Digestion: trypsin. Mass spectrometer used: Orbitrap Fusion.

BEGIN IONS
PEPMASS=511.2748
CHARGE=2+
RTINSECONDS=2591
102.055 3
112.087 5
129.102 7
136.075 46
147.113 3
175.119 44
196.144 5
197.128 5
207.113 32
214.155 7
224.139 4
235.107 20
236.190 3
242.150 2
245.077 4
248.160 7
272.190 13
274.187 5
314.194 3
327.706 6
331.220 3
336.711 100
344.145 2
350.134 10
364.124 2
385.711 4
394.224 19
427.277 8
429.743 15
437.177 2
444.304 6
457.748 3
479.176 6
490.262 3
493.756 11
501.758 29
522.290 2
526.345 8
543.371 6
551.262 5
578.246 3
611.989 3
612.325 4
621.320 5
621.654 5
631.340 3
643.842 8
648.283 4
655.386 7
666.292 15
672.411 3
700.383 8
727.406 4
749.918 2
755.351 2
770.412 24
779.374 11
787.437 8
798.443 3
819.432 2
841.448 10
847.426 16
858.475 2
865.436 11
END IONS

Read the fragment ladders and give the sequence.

The precursor ion at m/z 511.2748 carries charge 2+, so its neutral mass is 1020.535 Da.

The y ions, taken from the C-terminus, build up from water plus a proton (19.018):
y1 175.119: +156.101 = R
y2 331.220: +156.101 = R
y3 444.304: +113.084 = L/I
y4 543.371: +99.067 = V
y5 672.411: +129.040 = E
y6 787.437: +115.026 = D
y7 858.475: +71.038 = A
Whole peptide (MH+) minus the last y ion: 163.07 = Y

b series from the N-terminal end, starting value H+ (1.007):
b2 235.107: +234.100 = possibly A + Y, or F + S, or H + P (order not shown)
b3 350.134: +115.027 = D
b4 479.176: +129.042 = E
b5 578.246: +99.070 = V
b7 847.426: +269.180 = possibly L/I + R (order not shown)
Taking water and the last b ion from MH+ leaves 156.11 = R

Peptide: YADEVIRR | calculated mass: 1020.535 Da. These steps cannot tell L from I.

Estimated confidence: 99%
Annotation: 336.711: y(5)++; 136.075: Imm-Y; 175.119: y(1)+; 207.113: a(2)+; 770.412: y(6)-NH3+; 235.107: b(2)+; 394.224: y(6)++; 847.426: b(7)+; 429.743: y(7)++; 272.190: y(4)++; 841.448: y(7)-NH3+; 350.134: b(3)+; 427.277: y(3)-NH3+; 787.437: y(6)+; 526.345: y(4)-NH3+; 655.386: y(5)-NH3+; 479.176: b(4)+; 543.371: y(4)+; 327.706: y(5)-H2O++; 444.304: y(3)+; 112.087: Imm-R-NH3; 245.077: internal-DE; 385.711: y(6)-NH3++; 314.194: y(2)-NH3+; 331.220: y(2)+; 578.246: b(5)+; 672.411: y(5)+; 102.055: Imm-E; 858.475: y(7)+; 819.432: a(7)+; 344.145: internal-DEV